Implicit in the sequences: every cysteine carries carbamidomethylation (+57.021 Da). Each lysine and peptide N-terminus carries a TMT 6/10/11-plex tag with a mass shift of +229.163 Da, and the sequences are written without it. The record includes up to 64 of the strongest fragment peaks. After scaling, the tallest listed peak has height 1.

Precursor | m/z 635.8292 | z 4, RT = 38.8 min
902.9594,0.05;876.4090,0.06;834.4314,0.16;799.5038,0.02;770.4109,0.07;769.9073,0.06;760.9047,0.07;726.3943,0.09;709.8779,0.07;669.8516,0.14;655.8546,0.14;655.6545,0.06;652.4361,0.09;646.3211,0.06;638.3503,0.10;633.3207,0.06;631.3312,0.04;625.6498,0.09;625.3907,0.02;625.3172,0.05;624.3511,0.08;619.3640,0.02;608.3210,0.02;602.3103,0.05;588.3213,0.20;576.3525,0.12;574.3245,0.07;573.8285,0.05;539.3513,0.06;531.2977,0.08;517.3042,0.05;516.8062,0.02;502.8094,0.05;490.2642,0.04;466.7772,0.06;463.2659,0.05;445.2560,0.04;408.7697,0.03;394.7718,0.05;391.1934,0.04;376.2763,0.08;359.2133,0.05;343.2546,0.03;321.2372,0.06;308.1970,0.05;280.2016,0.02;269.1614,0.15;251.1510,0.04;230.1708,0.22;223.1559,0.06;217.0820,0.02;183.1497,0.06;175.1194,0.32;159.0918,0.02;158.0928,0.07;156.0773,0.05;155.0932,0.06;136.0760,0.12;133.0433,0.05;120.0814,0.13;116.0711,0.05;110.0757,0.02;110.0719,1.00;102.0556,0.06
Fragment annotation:
- 269.1614: y2
- 576.3525: y5
- 359.2133: b1
- 466.7772: b4^2
- 531.2977: b5^2
- 588.3213: b6^2
- 669.8516: b7^2
- 726.3943: b8^2
- 769.9073: b9^2
- 834.4314: b10^2
- 902.9594: b11^2
- 602.3103: b11^3
- 655.6545: b12^3
- 251.1510: y2-18
- 760.9047: b9-18^2
- 631.3312: precursor-18^4
- 217.0820: int. SE
- 308.1970: int. PPL
- 445.2560: int. PPLH
- 102.0556: immonium E
- 110.0719: immonium H
- 133.0433: immonium C(cam)
- 136.0760: immonium Y
- 230.1708: tag ion
- 770.4109: b9^2 M+1
Potential peptides: {"ESEKENYLSEHCPPLHI": "99%"}
Elemental formula: C106[13C]8H176N26[15N]2O35S
Theoretical neutral mass: 2539.2783 Da
Matched intensity: 56%
Protein match: Troponin I, fast skeletal muscle (Tnni2, P13412)
Position in protein: 38-54
Taxon: Mus musculus
Specificity: one end was not made by the enzyme
Residues the ladder does not order: S2-K4, P13-L15, H16-I17

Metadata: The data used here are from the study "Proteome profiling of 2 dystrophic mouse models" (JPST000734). Sample: Mus musculus. Conditions of this sample: strain: C57BL/6 background; material: tibialis anterior muscle; health: mixed: healthy and Duchenne muscular dystrophy models; time: 80 weeks of age; multiplexed genotypes: wild type, mdx, mdx52 (3 mice each); fraction: IEF fraction 66. Digestion: trypsin. Run on Q Exactive, fragmented with HCD.